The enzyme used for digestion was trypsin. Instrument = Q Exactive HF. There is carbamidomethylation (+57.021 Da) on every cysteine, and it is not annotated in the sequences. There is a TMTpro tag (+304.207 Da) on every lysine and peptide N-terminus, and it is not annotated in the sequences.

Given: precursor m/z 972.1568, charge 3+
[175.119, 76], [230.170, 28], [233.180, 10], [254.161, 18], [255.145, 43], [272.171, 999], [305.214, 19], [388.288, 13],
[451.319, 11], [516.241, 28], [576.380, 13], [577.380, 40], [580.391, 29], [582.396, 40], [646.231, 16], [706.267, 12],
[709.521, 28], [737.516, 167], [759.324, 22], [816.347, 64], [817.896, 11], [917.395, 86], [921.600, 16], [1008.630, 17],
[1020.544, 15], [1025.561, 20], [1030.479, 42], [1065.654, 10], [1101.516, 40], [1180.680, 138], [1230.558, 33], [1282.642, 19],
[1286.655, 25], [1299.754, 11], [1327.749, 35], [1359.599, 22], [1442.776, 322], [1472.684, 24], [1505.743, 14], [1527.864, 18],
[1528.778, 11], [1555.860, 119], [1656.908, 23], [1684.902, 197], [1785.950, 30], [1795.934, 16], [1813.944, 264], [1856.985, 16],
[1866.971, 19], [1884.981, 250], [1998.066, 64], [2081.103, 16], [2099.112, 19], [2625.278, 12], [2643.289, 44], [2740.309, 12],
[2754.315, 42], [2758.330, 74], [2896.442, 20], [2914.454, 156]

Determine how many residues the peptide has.
Peptide length = 22 residues.

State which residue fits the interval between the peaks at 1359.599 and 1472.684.
They sit 113.085 apart, and that matches leucine or isoleucine (L/I) (residue mass 113.084).

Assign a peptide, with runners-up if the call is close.
1. KPSSGDFDLEEALTGGADEDPR [firm, 99%]

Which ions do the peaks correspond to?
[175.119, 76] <y1>, [230.170, 28] <none>, [233.180, 10] <none>, [254.161, 18] <y2-H2O>, [255.145, 43] <y2-NH3>, [272.171, 999] <y2>, [305.214, 19] <cleaved tag>, [388.288, 13] <none>,
[451.319, 11] <none>, [516.241, 28] <y4>, [576.380, 13] <none>, [577.380, 40] <none>, [580.391, 29] <none>, [582.396, 40] <none>, [646.231, 16] <none>, [706.267, 12] <none>,
[709.521, 28] <a1>, [737.516, 167] <b1>, [759.324, 22] <y7>, [816.347, 64] <y8>, [817.896, 11] <none>, [917.395, 86] <y9>, [921.600, 16] <b3>, [1008.630, 17] <b4>,
[1020.544, 15] <none>, [1025.561, 20] <none>, [1030.479, 42] <y10>, [1065.654, 10] <b5>, [1101.516, 40] <y11>, [1180.680, 138] <b6>, [1230.558, 33] <y12>, [1282.642, 19] <none>,
[1286.655, 25] <none>, [1299.754, 11] <a7>, [1327.749, 35] <b7>, [1359.599, 22] <y13>, [1442.776, 322] <b8>, [1472.684, 24] <y14>, [1505.743, 14] <none>, [1527.864, 18] <a9>,
[1528.778, 11] <none>, [1555.860, 119] <b9>, [1656.908, 23] <a10>, [1684.902, 197] <b10>, [1785.950, 30] <a11>, [1795.934, 16] <b11-H2O>, [1813.944, 264] <b11>, [1856.985, 16] <a12>,
[1866.971, 19] <b12-H2O>, [1884.981, 250] <b12>, [1998.066, 64] <b13>, [2081.103, 16] <b14-H2O>, [2099.112, 19] <b14>, [2625.278, 12] <b20-H2O>, [2643.289, 44] <b20>, [2740.309, 12] <none>,
[2754.315, 42] <none>, [2758.330, 74] <none>, [2896.442, 20] <none>, [2914.454, 156] <parent>

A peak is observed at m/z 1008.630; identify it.
The m/z 1008.630 peak is b4, meaning the first 4 residues (KPSS), charge 1+.

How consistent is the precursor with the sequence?
From the calculated m/z, 972.1569, an error of -0.1 ppm follows.

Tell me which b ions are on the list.
b1, b3, b4, b5, b6, b7, b8, b9, b10, b11, b12, b13, b14 and b20.

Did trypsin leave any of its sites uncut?
Missed cleavages: none.